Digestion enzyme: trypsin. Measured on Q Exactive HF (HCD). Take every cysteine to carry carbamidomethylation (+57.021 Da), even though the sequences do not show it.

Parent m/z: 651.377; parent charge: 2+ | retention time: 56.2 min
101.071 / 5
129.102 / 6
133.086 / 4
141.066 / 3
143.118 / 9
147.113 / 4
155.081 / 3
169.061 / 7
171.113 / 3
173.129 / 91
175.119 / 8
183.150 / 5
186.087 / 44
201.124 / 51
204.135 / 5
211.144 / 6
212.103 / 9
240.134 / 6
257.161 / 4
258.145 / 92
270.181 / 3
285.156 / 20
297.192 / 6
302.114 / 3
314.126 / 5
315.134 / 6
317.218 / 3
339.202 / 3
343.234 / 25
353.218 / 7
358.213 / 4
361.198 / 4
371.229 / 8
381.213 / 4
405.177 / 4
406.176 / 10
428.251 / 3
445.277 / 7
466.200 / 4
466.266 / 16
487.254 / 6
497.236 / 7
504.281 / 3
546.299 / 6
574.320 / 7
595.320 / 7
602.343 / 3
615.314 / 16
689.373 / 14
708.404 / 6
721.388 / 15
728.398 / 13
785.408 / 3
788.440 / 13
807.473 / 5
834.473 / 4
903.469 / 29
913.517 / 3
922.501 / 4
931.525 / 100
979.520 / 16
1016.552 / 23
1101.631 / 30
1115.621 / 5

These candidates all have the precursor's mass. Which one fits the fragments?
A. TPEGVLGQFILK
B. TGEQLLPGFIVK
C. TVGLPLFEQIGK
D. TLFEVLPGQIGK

C = TVGLPLFEQIGK.

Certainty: 99%
Identified fragments:
ion	m/z
Imm-Q	101.071
y1-H2O	129.102
int GL-CO	143.118
y1	147.113
int GL	171.113
a2	173.129
int LP-CO	183.150
b2	201.124
y2	204.135
int LP	211.144
b3-H2O	240.134
b3	258.145
int VGL	270.181
y3	317.218
a4	343.234
b4-H2O	353.218
int PLF	358.213
y6^2	361.198
b4	371.229
int FEQ	405.177
y4-NH3	428.251
y4	445.277
y8^2	466.266
int PLFE	487.254
y5	574.320
int PLFEQ	615.314
y6	721.388
int PLFEQI	728.398
y7	834.473
y8-H2O	913.517
y8	931.525
y10	1101.631
Likely interfering peptide: ANVLDVSQLWR, 2+, precursor 650.85. Ions: y1 175.119, b2 186.087, b3 285.156, y4 602.343, y5 689.373, y6 788.440, y7 903.469, y8 1016.552, y9 1115.621